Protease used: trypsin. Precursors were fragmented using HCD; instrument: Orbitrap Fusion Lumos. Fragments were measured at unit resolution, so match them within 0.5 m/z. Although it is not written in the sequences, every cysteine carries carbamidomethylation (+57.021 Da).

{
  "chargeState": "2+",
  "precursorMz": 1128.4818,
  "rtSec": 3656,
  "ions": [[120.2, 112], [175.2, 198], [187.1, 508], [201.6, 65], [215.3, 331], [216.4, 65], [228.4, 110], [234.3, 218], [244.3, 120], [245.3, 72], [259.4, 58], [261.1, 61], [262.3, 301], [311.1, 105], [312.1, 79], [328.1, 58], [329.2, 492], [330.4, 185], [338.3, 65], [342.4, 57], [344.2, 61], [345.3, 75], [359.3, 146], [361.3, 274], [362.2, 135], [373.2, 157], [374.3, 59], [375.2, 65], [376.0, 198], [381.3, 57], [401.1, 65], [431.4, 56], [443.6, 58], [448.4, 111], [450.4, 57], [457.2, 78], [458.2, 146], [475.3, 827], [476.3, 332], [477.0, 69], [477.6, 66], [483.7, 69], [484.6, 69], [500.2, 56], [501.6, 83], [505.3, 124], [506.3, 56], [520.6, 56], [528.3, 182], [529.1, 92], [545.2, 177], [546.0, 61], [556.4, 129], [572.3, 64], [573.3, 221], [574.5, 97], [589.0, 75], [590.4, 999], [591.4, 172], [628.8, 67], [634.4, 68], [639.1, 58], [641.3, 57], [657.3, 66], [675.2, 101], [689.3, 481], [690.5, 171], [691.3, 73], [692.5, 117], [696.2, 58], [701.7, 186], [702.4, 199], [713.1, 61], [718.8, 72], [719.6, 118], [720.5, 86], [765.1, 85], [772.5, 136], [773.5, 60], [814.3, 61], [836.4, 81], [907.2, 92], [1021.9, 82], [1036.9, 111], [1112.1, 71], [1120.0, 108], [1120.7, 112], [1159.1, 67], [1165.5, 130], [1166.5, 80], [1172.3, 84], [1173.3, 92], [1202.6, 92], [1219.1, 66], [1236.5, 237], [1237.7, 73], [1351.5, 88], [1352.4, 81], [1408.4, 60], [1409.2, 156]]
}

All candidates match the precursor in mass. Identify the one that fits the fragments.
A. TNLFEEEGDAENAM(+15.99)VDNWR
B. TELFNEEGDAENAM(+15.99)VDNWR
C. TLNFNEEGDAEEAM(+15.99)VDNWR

C = TLNFNEEGDAEEAM(+15.99)VDNWR. b and y ion matches: 11 for A, 9 for B and 17 for C.

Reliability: 0.99
Fragment assignments: imm(F) (120.2); y1 (175.2); a2 (187.1); b2 (215.3); b3 (329.2); y2-17 (344.2); y2 (361.3); a4 (448.4); y3 (475.3); b5-17 or y4-17 (573.3); y4 or b5 (590.4); y5 (689.3); b6-17 (702.4); y6 (836.4); y9 (1165.5); y9 13C (1166.5); b11-18 (1202.6); y10 (1236.5); y10 13C (1237.7)